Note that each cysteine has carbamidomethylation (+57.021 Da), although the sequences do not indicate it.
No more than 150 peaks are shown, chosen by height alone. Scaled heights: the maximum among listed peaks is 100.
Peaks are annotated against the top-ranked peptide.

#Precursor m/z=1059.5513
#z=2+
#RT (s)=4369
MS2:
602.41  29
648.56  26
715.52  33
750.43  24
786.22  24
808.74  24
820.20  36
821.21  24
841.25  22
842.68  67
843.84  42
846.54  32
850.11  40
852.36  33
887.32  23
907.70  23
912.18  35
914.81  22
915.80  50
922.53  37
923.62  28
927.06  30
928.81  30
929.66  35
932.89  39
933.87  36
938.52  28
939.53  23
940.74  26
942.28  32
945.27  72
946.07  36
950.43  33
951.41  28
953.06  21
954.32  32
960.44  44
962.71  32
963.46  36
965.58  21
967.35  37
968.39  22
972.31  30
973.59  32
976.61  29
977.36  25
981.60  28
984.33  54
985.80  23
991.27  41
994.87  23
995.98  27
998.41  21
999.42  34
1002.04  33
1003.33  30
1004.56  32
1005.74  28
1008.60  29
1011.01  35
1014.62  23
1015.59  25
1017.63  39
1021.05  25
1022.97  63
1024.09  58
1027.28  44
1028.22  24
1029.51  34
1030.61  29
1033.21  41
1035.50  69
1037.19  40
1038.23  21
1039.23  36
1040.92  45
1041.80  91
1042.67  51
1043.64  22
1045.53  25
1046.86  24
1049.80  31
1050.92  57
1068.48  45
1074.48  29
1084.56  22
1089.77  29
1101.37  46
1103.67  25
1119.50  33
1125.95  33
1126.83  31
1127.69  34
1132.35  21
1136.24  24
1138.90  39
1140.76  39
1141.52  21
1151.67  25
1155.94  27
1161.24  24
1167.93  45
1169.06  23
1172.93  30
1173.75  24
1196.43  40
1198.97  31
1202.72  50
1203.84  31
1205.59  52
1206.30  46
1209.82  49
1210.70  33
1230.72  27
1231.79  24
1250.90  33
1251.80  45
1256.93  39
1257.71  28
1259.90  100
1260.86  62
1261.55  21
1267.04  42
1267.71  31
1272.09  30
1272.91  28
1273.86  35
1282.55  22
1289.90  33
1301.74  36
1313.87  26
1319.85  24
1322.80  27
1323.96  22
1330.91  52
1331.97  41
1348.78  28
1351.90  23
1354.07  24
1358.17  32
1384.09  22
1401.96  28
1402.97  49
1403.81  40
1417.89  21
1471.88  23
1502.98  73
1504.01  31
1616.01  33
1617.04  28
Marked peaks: y6 at 602.41, y7 +I at 715.52, y8 +M at 846.54, y11 +KEV at 1202.72, y12 +G at 1259.90, y13 +A at 1330.91, y14 +A at 1401.96, y15 +T at 1502.98, y16 +L at 1616.01, y13-NH3 at 1313.87, y16++ or b16++ at 808.74, prec-H2O++ at 1050.92, y11 iso1 at 1203.84, y12 iso1 at 1260.86, y13 iso1 at 1331.97, y15 iso1 at 1504.01, y16 iso1 at 1617.04
Assignment: NDMAALTAAGKEVMIVGIGEK (0.99)
PTMs: none | Formula: C90H156N24O30S2 | Monoisotopic mass: 2117.0861 Da | Error: +0.9 ppm | Explained intensity: 14% | Bonds covered: 9 of 20 | Measured neutral mass: 2117.088 Da | Residues the ladder does not order: N1-A5, K11-V13, V16-K21

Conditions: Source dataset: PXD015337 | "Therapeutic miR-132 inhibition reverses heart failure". Species sampled: Rattus norvegicus. The sample: material: neonatal rat cardiomyocytes, membrane protein fraction. The enzyme used for digestion was trypsin. Spectra were acquired on Orbitrap Fusion Lumos. Fragment m/z values are accurate only to about 0.5.